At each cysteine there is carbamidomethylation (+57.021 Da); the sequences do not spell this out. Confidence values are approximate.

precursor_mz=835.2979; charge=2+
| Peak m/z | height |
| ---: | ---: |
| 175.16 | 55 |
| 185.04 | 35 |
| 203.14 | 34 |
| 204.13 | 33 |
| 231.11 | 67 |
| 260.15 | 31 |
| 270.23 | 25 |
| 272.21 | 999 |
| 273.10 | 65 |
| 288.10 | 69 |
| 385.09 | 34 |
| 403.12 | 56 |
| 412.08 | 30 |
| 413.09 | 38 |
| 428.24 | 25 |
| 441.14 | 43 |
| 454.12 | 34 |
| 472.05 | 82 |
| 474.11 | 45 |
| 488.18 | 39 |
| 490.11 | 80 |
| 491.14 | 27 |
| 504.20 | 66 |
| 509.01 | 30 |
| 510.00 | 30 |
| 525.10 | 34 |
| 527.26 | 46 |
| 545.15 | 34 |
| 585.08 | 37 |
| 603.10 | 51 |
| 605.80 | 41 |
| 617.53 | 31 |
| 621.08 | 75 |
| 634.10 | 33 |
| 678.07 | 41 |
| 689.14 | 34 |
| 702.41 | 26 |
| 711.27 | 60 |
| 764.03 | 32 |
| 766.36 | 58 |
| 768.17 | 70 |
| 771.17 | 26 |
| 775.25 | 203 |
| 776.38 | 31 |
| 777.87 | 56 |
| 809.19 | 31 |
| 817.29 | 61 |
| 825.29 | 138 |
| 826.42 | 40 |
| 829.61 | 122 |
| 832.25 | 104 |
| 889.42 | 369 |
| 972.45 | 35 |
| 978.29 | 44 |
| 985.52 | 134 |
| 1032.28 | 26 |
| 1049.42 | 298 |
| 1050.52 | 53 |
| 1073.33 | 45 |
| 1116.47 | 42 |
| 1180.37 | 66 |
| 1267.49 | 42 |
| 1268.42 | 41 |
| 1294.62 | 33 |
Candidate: DDGDSMCGGPGM(+15.99)SDPR, high
PTMs: oxidation on M12
Theoretical neutral mass: 1668.5814 Da
Matched intensity: 61%
Backbone bonds with an ion: 12 of 15
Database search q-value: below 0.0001
Taxon: Homo sapiens
Order not shown by the fragments: P10-M12, S13-D14
Ions assigned: 175.16 y1 +R, 272.21 y2 +P, 474.11 y4 +SD, 775.25 y7 +PGM(+15.99), 832.25 y8 +G, 889.42 y9 +G, 1049.42 y10 +C, 1180.37 y11 +M, 1267.49 y12 +S, 777.87 y15^2 +DGD, 231.11 b2 +DD, 288.10 b3 +G, 403.12 b4 +D, 490.11 b5 +S, 270.23 b3-18, 385.09 b4-18, 472.05 b5-18, 603.10 b6-18, 203.14 a2, 260.15 a3, 491.14 b5 iso1, 776.38 y7 iso1, 1050.52 y10 iso1, 1268.42 y12 iso1

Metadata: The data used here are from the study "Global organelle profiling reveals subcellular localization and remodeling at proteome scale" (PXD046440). The study covers Homo sapiens and Human coronavirus OC43. Sample conditions: strain: HEK293; material: cells. Peptides were produced with trypsin as the protease. Acquisition details: instrument Orbitrap Fusion Lumos, fragmentation HCD. Fragment masses are of low resolution, good to about 0.5 m/z.